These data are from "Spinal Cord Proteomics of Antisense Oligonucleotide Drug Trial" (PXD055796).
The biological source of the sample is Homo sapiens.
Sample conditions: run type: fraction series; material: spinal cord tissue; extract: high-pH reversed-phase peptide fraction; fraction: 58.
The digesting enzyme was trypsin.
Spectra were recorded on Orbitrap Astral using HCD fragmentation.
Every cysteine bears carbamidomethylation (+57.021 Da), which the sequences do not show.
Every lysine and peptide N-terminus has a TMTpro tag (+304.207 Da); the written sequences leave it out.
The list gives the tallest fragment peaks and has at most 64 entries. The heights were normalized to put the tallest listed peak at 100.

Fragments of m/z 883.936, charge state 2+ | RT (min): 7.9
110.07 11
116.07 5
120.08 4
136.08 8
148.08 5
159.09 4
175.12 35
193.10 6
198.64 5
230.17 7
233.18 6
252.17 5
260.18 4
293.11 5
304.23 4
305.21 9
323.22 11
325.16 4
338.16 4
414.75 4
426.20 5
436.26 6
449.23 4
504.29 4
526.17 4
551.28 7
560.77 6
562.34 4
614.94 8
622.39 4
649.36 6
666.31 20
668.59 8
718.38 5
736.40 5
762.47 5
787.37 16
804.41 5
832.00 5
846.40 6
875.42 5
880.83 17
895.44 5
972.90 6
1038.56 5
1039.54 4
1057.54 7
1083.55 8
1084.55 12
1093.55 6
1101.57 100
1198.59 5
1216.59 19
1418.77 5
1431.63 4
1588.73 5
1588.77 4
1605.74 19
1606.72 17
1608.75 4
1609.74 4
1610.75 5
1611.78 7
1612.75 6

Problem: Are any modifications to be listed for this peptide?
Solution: The answer is no.

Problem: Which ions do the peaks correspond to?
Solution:
ion	m/z
y1+ +R	175.12
y4+ +SIE	504.29
y6+ +NW	804.41
y9+ +PTV	1101.57
y10+ +D	1216.59
b1+ +M	436.26
b2+ +D	551.28
b3+ +D	666.31
y6-NH3+	787.37
y9-H2O+	1083.55
y9-NH3+	1084.55
y10-H2O+	1198.59
b5-H2O+	846.40
p-NH3++	875.42
W immonium	159.09
cleaved tag	305.21

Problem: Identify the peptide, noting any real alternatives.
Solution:
1) MDDPTVNWSIER, near certain

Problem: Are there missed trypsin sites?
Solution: Zero.

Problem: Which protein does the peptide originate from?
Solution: Eukaryotic peptide chain release factor GTP-binding subunit ERF3B (GSPT2, Q8IYD1), residues 351 to 362.